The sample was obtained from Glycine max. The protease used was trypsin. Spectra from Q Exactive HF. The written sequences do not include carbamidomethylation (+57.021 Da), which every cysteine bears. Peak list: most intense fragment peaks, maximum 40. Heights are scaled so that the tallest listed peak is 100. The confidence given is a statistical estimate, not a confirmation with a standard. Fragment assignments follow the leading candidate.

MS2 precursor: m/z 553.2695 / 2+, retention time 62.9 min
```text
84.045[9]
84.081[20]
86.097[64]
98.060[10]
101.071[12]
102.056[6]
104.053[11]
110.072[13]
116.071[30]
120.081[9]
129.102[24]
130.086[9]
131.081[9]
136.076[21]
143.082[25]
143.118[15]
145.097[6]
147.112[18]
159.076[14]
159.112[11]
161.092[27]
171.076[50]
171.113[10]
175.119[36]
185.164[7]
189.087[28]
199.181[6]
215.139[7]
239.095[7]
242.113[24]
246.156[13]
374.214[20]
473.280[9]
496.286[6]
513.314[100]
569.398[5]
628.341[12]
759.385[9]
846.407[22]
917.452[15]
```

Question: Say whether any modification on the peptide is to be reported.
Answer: None to report.

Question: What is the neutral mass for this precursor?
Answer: Neutral mass: 1104.524 Da; formula: (m/z − 1.00728) × 2.

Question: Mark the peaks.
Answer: y4 (513.314), immonium L/I (86.097), b2-H2O (171.076), y1 (175.119), b2 (189.087), a2 (161.092), b3-H2O (242.113), y7 (846.407), y8 (917.452), int(AS) (159.076), y5 (628.341), immonium Q (101.071), immonium M (104.053), y6 (759.385), immonium Q-NH3 (84.045), int(AS-CO) (131.081), y4-NH3 (496.286)

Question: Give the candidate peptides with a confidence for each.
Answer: STASMDPLQR
Reliability: confident, 99%

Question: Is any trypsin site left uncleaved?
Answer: None were missed.

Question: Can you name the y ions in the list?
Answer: y1, y4, y5, y6, y7 and y8.

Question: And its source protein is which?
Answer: Ubiquitin carboxyl-terminal hydrolase (LOC100527718, A0A0R0K2F0), residues 129 to 138 (other genes whose proteins hold it: 2).